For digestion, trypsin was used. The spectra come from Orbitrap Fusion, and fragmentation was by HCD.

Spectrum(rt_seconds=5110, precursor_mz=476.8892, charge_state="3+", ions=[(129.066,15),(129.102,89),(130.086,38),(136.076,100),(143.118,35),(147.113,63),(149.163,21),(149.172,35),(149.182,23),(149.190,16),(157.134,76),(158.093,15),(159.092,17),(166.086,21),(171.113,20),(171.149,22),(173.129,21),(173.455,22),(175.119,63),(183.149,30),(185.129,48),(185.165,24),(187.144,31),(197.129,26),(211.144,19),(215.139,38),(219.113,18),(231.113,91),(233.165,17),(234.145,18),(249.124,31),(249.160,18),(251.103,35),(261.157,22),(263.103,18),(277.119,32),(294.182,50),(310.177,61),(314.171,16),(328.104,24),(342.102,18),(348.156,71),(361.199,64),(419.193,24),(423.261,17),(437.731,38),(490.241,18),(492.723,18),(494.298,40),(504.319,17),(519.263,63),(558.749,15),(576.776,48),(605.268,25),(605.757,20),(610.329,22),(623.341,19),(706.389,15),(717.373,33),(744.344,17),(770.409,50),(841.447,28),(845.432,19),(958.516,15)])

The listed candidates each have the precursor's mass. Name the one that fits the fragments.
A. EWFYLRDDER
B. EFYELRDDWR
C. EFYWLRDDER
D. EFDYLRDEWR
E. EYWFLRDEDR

Answer: D
The counts of b and y ions that match are 2 for A, 4 for B, 4 for C, 8 for D and 2 for E.

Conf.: very strong
Marked peaks:
mz,ion
136.076,Imm-Y
158.093,y1-NH3
159.092,Imm-W
175.119,y1
249.124,a2
277.119,b2
361.199,y2
437.731,y6^2+
490.241,y3
519.263,y7^2+
576.776,y8^2+
605.268,y4
744.344,y5-NH3
Looks chimeric with: LAFEALYK, charge 2, m/z 477.77; its peaks: y1 147.113, b2 185.129, y2 310.177, y3 423.261, y4 494.298, y5 623.341, y6 770.409, y7 841.447